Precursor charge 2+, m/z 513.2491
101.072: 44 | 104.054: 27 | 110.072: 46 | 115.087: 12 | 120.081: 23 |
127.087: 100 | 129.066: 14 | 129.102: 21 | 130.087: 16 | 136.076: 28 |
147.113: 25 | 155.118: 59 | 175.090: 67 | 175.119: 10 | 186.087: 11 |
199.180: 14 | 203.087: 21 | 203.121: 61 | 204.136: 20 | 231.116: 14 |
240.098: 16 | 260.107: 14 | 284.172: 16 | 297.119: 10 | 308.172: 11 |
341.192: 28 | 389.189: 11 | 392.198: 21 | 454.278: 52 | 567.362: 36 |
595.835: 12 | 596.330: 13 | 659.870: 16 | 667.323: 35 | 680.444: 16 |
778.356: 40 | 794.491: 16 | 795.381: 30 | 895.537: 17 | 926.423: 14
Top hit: VMQFQGMGK (99%)
Mods: none | Molecular formula: C44H72N12O12S2 | Calculated monoisotopic mass: 1024.4834 Da | Intensity explained: 37% | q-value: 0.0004 | Protein match: Legumain (LGMN, A0A8V0YSF6) | Species: Gallus gallus | Order not shown by the fragments: F4-Q5, G6-M7
Fragment matches: 203.121 = a2; 101.072 = imm(Q); 778.356 = y7-NH3; 667.323 = y6; 795.381 = y7; 104.054 = imm(M); 147.113 = y1; 120.081 = imm(F); 129.102 = y1-H2O; 392.198 = y4; 204.136 = y2; 130.087 = y1-NH3; 231.116 = b2; 926.423 = y8

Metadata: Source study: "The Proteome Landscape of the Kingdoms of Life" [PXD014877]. Experimental condition: organism: Gallus gallus; fraction: high-pH fraction 7. enzyme=trypsin. Mass spectrometer: Q Exactive. Fragmentation method: HCD.